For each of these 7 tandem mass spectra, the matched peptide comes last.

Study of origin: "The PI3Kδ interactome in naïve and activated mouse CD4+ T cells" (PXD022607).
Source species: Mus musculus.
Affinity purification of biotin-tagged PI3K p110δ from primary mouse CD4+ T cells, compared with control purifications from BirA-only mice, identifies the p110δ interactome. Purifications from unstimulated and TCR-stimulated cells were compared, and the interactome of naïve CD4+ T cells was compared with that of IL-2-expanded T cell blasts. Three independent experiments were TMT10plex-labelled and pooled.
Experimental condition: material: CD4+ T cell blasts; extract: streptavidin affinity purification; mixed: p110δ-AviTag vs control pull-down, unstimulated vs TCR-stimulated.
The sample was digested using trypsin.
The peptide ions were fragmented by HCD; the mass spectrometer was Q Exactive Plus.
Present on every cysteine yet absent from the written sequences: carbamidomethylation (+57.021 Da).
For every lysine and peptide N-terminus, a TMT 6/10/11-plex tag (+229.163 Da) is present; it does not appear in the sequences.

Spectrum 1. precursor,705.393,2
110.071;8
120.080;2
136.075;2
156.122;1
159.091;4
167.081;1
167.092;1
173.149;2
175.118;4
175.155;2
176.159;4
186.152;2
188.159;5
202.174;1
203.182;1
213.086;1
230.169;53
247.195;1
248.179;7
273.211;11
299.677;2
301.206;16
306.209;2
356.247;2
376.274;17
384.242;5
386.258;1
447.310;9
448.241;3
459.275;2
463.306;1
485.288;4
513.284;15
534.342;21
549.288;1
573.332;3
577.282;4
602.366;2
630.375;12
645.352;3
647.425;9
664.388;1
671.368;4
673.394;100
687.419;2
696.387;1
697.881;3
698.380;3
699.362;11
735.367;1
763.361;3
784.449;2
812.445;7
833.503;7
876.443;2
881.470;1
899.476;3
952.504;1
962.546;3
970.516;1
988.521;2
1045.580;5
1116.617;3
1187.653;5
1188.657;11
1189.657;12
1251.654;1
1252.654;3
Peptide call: AM[+15.9949]EWISAK
How sure: 0.99
Peak labels: 673.394 -> precursor-CH4SO++, 230.169 -> tag ion, 534.342 -> y3, 376.274 -> y1, 301.206 -> b1, 513.284 -> b3-CH4SO, 699.362 -> b4-CH4SO, 273.211 -> a1, 647.425 -> y4, 447.310 -> y2, 812.445 -> b5-CH4SO, 833.503 -> y5, 384.242 -> b2-CH4SO, 1045.580 -> y7-CH4SO, 577.282 -> b3, 159.091 -> imm(W), 899.476 -> b6-CH4SO, 962.546 -> y6, 763.361 -> b4, 448.241 -> b2, 876.443 -> b5, 970.516 -> b7-CH4SO, 549.288 -> a3, 735.367 -> a4, 696.387 -> precursor-H2O++

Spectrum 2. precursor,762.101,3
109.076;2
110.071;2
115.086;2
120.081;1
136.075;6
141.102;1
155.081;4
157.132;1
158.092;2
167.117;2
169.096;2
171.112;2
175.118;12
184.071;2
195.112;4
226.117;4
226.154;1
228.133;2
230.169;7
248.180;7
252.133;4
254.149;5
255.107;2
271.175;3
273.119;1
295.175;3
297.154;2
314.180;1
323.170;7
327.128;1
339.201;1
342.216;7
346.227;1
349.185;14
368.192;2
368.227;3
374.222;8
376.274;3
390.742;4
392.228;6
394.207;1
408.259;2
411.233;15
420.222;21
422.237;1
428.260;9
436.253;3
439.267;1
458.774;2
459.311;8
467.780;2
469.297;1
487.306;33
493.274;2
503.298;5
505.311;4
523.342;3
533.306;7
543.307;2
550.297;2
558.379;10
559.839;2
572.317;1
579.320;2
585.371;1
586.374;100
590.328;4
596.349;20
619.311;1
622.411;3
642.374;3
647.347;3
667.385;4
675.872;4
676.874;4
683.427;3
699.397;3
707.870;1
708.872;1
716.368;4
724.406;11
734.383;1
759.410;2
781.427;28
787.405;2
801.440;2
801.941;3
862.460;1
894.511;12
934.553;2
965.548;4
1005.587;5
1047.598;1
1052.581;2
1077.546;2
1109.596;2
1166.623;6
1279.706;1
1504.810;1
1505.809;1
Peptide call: GSLVPPPGALGGSALGGAPAPGVR
How sure: 0.99
Peak labels: 586.374 -> b4, 487.306 -> b3, 781.427 -> y9, 420.222 -> int. PPPGA, 596.349 -> y6, 411.233 -> y4-NH3, 349.185 -> int. PPPG, 894.511 -> y10, 175.118 -> y1, 724.406 -> y8, 558.379 -> a4, 428.260 -> y4, 374.222 -> b2, 459.311 -> a3, 323.170 -> int. PPGA, 533.306 -> int. PPPGAL, 230.169 -> tag ion, 1166.623 -> y14, 1005.587 -> b9, 254.149 -> int. PGV, 155.081 -> int. PG, 252.133 -> int. PPG, 965.548 -> y11, 675.872 -> y16++, 667.385 -> y7, 226.117 -> int. PGA, 195.112 -> int. PP, 436.253 -> int. PPGAL, 683.427 -> b5, 801.941 -> y19++ isotope, 1109.596 -> y13, 228.133 -> int. LGG, 169.096 -> int. AP, 158.092 -> y1-NH3, 493.274 -> int. PPGALG, 167.117 -> int. PP-CO, 579.320 -> y6-NH3, 1052.581 -> y12, 297.154 -> int. GAPA, 171.112 -> int. LG, 801.440 -> y19++, 934.553 -> b8, 1505.809 -> y18 isotope, 346.227 -> a2, 314.180 -> y3-NH3, 273.119 -> int. GGSA, 141.102 -> int. AP-CO, 422.237 -> int. PAPGV, 469.297 -> b3-H2O, 339.201 -> int. PGAL, 1279.706 -> y15, 1504.810 -> y18

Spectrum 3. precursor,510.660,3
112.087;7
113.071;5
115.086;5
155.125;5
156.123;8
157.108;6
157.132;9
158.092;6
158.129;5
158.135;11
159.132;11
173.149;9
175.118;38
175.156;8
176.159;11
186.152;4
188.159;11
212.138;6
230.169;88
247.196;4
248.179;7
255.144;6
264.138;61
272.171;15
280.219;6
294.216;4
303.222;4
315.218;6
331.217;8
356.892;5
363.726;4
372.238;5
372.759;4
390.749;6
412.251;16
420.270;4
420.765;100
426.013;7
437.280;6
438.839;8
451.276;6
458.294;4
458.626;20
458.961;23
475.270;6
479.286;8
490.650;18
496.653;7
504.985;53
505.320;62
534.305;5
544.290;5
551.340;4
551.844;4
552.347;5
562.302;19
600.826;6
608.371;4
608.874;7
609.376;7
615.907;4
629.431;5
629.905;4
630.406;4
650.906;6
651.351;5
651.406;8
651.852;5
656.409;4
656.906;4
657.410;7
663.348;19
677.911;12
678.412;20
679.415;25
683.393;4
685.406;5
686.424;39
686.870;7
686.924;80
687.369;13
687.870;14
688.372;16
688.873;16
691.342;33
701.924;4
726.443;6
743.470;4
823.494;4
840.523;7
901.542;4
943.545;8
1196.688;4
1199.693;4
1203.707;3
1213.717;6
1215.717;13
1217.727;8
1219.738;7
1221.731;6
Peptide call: KGQEKPR
How sure: 0.90
Peak labels: 230.169 -> tag ion, 505.320 -> precursor-NH3+++ isotope, 504.985 -> precursor-NH3+++, 175.118 -> y1, 272.171 -> y2, 943.545 -> y6, 112.087 -> imm(R-NH3), 158.092 -> y1-NH3, 157.108 -> y1-H2O, 255.144 -> y2-NH3, 451.276 -> b4++, 315.218 -> y3++, 629.431 -> y3, 901.542 -> b4, 294.216 -> b1++, 630.406 -> b5++ isotope, 629.905 -> b5++

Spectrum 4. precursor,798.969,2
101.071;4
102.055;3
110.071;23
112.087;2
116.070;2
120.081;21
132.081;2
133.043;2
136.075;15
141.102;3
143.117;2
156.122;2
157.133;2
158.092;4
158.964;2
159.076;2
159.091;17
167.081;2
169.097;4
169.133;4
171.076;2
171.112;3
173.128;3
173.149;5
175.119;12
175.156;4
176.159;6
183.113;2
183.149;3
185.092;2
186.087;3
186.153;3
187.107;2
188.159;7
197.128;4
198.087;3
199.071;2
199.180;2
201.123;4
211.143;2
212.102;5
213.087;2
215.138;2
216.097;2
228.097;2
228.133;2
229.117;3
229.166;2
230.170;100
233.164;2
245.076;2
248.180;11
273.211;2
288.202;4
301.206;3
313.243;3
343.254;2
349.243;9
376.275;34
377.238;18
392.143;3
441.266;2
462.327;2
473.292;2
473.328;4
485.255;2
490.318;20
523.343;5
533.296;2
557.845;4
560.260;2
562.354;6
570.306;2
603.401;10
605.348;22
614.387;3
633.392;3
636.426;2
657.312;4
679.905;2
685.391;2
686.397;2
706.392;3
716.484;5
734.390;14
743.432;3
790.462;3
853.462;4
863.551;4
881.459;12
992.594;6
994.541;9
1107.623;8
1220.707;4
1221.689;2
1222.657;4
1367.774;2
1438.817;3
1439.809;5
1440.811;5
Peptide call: FLDEFLLNK
How sure: 0.99
Peak labels: 230.170 -> tag ion, 376.275 -> y1, 605.348 -> b3, 120.081 -> imm(F), 490.318 -> b2, 377.238 -> b1, 734.390 -> b4, 881.459 -> b5, 603.401 -> y3, 349.243 -> a1, 994.541 -> b6, 1107.623 -> b7, 992.594 -> y6, 716.484 -> y4, 1220.707 -> y8, 853.462 -> a5, 863.551 -> y5, 706.392 -> a4, 102.055 -> imm(E), 392.143 -> int. DEF, 790.462 -> precursor-NH3++, 473.292 -> y2-NH3, 462.327 -> a2

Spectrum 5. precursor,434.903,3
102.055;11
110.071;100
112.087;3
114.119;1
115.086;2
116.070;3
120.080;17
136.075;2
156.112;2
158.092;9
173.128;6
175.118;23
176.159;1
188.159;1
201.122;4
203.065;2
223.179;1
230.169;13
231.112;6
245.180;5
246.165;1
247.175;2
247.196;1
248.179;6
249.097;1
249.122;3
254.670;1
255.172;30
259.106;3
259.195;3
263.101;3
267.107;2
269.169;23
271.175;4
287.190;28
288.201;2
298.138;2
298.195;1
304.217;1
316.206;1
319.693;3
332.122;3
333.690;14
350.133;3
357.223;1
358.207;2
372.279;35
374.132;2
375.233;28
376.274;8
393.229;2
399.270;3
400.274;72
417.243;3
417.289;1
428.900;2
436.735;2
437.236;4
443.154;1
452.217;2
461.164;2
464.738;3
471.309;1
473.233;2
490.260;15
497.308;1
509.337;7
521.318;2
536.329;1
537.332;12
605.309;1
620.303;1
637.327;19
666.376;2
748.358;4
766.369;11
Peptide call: GLHEFDSLR
How sure: 0.99
Peak labels: 110.071 -> imm(H), 400.274 -> b2, 372.279 -> a2, 287.190 -> b1, 375.233 -> y3, 175.118 -> y1, 269.169 -> b3++, 637.327 -> y5, 120.080 -> imm(F), 490.260 -> y4, 333.690 -> b4++, 230.169 -> tag ion, 537.332 -> b3, 102.055 -> imm(E), 766.369 -> y6, 158.092 -> y1-NH3, 509.337 -> a3, 173.128 -> int. SL-CO, 271.175 -> y2-NH3, 201.122 -> int. SL, 748.358 -> y6-H2O, 350.133 -> int. FDS, 259.195 -> a1, 464.738 -> b6++, 263.101 -> int. FD, 332.122 -> int. FDS-H2O, 112.087 -> imm(R-NH3), 288.201 -> y2, 666.376 -> b4, 203.065 -> int. DS, 473.233 -> y4-NH3, 358.207 -> y3-NH3, 267.107 -> int. HE, 452.217 -> y7++, 428.900 -> precursor-H2O+++, 620.303 -> y5-NH3, 357.223 -> y3-H2O, 249.097 -> int. HE-H2O

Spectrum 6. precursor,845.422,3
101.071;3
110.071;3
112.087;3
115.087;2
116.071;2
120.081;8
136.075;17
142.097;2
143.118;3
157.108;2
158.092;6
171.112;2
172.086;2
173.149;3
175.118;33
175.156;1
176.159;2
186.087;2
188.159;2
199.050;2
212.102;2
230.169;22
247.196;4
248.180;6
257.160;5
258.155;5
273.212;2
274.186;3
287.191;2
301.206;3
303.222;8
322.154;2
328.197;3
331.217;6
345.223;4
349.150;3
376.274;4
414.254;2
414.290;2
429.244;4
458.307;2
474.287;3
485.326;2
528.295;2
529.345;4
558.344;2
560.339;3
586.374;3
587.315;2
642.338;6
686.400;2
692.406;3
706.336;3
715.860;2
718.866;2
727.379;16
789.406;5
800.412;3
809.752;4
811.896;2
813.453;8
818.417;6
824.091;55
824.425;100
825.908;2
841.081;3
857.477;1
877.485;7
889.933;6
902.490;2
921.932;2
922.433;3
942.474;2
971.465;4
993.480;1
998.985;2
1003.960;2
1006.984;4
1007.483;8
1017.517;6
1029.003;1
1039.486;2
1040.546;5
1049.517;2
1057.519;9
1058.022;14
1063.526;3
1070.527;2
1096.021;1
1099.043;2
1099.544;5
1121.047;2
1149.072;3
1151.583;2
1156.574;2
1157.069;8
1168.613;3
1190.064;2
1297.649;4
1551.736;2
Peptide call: TM[+15.9949]NNFLDREQYGQYALAVR
How sure: 0.99
Peak labels: 824.425 -> precursor-CH4SO+++ isotope, 824.091 -> precursor-CH4SO+++, 175.118 -> y1, 230.169 -> tag ion, 136.075 -> imm(Y), 727.379 -> y12++, 120.081 -> imm(F), 303.222 -> a1, 877.485 -> y8, 642.338 -> b4-CH4SO, 331.217 -> b1, 158.092 -> y1-NH3, 1017.517 -> b7-CH4SO, 1040.546 -> y9, 789.406 -> b5-CH4SO, 257.160 -> y2-NH3, 529.345 -> y5, 1297.649 -> y11, 345.223 -> y3, 101.071 -> imm(Q), 692.406 -> y6, 112.087 -> imm(R-NH3), 1168.613 -> y10, 328.197 -> y3-NH3, 922.433 -> b13++ isotope, 349.150 -> int. QYG, 274.186 -> y2, 706.336 -> b4, 902.490 -> b6-CH4SO, 458.307 -> y4, 921.932 -> b13++, 528.295 -> b3-CH4SO, 1151.583 -> y10-NH3, 718.866 -> y12-NH3++, 414.254 -> b2-CH4SO, 157.108 -> y1-H2O, 1551.736 -> y13-NH3, 1029.003 -> y17++

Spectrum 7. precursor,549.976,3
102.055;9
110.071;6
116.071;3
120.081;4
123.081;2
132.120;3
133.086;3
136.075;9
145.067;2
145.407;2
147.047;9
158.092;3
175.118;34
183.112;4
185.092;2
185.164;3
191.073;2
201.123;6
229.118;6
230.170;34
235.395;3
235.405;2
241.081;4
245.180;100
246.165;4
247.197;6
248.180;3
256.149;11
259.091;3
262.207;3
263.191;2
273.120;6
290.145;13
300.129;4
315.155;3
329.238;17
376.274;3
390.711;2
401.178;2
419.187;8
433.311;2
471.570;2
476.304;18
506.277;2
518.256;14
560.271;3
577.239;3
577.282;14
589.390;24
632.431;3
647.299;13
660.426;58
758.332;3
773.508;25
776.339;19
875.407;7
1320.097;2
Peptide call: VFLALVEEVEDR
How sure: 0.99
Peak labels: 660.426 -> b4, 175.118 -> y1, 230.170 -> tag ion, 773.508 -> b5, 589.390 -> b3, 776.339 -> y6, 476.304 -> b2, 329.238 -> b1, 518.256 -> y4, 290.145 -> y2, 647.299 -> y5, 102.055 -> imm(E), 419.187 -> y3, 875.407 -> y7, 229.118 -> int. VE, 273.120 -> y2-NH3, 201.123 -> int. VE-CO, 120.081 -> imm(F), 241.081 -> int. EE-H2O, 758.332 -> y6-H2O, 259.091 -> int. EE, 158.092 -> y1-NH3, 632.431 -> a4, 401.178 -> y3-H2O